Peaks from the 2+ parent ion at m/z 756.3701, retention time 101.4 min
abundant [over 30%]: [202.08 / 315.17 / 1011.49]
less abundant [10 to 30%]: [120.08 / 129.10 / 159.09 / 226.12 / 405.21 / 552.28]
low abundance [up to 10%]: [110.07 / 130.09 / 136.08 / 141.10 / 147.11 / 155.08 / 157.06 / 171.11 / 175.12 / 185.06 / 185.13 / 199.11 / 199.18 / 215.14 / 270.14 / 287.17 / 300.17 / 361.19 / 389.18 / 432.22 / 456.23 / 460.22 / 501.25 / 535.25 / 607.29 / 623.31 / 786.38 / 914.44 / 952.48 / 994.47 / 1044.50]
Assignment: SNLWPGAYAFSNGK [firm, 99%]
Molecular formula: C70H98N18O20
Monoisotopic mass: 1510.7205 Da
Explained intensity: 84%
Bonds covered: 9 of 13
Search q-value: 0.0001
Source protein: Radial spoke head protein 4 homolog A (Rsph4a, Q8BYM7)
Protein positions: 627-640
Organism: Mus musculus
Order taken from the database: S1-N2, G6-A7, S11-G13
Peaks accounted for:
147.11 → y1
405.21 → y4
552.28 → y5
623.31 → y6
786.38 → y7
914.44 → y9
1011.49 → y10
202.08 → b2
315.17 → b3
501.25 → b4
129.10 → y1-18
130.09 → y1-17
535.25 → y5-17
994.47 → y10-17
185.06 → b2-17
287.17 → a3
155.08 → internal-PG
226.12 → internal-PGA
300.17 → internal-LW
389.18 → internal-PGAY
460.22 → internal-PGAYA
607.29 → internal-PGAYAF
120.08 → immonium F
136.08 → immonium Y
159.09 → immonium W

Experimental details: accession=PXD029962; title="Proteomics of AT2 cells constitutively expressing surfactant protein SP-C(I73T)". Species sampled: Mus musculus. Sample conditions: strain: C57BL/6J; material: isolated lung alveolar type 2 cells; genotype: wild type (WT/CreERT). Proteins were subjected to digestion with trypsin. Mass spectrometer Q Exactive HF, fragmentation HCD.